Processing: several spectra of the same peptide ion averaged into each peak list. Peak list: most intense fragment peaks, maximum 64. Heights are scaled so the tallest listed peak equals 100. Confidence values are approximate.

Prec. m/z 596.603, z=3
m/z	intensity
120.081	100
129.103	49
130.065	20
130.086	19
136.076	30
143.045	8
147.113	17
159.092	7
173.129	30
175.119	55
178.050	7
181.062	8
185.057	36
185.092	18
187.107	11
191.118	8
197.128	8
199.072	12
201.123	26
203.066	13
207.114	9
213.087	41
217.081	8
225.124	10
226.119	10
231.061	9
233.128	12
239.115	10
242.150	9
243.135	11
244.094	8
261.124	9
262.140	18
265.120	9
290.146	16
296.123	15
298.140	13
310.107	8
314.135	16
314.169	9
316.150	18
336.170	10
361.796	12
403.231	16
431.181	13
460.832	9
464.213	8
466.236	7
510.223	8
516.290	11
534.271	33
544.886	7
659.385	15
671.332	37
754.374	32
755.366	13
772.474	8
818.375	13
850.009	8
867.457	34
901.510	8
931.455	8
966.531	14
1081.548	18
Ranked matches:
* DDPDTVDVIM[+15.9949]HMLDR 99%
PTMs: oxidation on M10; Formula: C73H118N20O28S2; Theoretical neutral mass: 1786.7866 Da; Cleavages seen: 8 of 14; Protein match: Filaggrin-2 (FLG2, Q5D862); Location: 49-63; Taxon: Homo sapiens; Residues whose order the peaks leave open: P3-V8
Marked peaks: 175.119 is y1, 671.332 is y5, 867.457 is y7-64, 534.271 is y4, 754.374 is y6-64, 1081.548 is y9-64, 316.150 is internal-DTV, 290.146 is y2, 314.135 is internal-PDT, 403.231 is y3, 296.123 is internal-PDT-18, 966.531 is y8-64, 203.066 is a2, 431.181 is internal-DTVD, 755.366 is y6-64 isotope, 298.140 is internal-DTV-18, 818.375 is y6, 336.170 is y5^2, 231.061 is b2, 314.169 is internal-VDV, 931.455 is y7, 310.107 is b3-18, 466.236 is y7^2

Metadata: The specimen is from Homo sapiens. Peptides were fragmented with HCD.